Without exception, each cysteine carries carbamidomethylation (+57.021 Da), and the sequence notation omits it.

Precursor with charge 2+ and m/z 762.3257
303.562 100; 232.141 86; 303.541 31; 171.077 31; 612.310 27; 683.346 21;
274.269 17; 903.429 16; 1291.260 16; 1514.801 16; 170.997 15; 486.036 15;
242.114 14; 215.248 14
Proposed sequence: CTCAQGYAPAPDGR, probability 0.90
Modified residues: only the fixed ones | Elemental formula: C61H94N20O22S2 | Share of listed intensity explained: 36% | Protein's organism: Equus caballus | Measured neutral mass: 1522.637 Da | Residues whose order the peaks leave open: C1-Q5, G6-Y7, P9-D12, G13-R14
Peak labels: 232.141 = y2, 612.310 = y6, 683.346 = y7, 903.429 = y9

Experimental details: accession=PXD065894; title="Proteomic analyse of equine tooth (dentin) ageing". The sample comes from Equus caballus. Dentin powder decalcified with EDTA, then guanidine hydrochloride extraction, dialysis, trypsin digestion, C18 ZipTip desalting; nano-LC C18 90 min gradient, Q Exactive HF DDA top16 HCD, label-free quantification. Experimental condition: material: dentin. Peptides were produced with trypsin as the protease. Instrument = Q Exactive HF.